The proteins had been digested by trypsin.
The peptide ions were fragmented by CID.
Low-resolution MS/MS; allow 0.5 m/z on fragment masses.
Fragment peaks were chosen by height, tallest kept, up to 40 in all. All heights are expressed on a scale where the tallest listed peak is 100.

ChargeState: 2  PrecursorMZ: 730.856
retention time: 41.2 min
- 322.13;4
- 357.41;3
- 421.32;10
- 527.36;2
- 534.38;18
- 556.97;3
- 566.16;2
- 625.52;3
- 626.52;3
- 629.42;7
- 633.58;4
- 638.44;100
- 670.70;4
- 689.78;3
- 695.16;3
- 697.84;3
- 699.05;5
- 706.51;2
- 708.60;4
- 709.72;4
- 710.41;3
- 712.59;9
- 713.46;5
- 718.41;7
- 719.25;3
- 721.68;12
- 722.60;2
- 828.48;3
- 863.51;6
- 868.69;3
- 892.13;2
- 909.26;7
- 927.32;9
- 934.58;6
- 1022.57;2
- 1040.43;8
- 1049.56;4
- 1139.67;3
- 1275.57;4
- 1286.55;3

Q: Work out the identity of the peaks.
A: y2 322.13, y3 421.32, b5 527.36, y4 534.38, y5 633.58, y11++ 638.44, b7-NH3 710.41, prec-H2O++ 721.68, b8 828.48, y7 863.51, b9 927.32, y8 934.58, b10-H2O 1022.57, b10 1040.43, y9 1049.56, b11 1139.67, y11 1275.57, b12 1286.55

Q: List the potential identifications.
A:
1) ANPEDAETVIVM(ox)R [99%]

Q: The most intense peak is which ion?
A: m/z 638.44 corresponds to y11++, i.e. the last 11 residues (PEDAETVIVMR), charge 2+.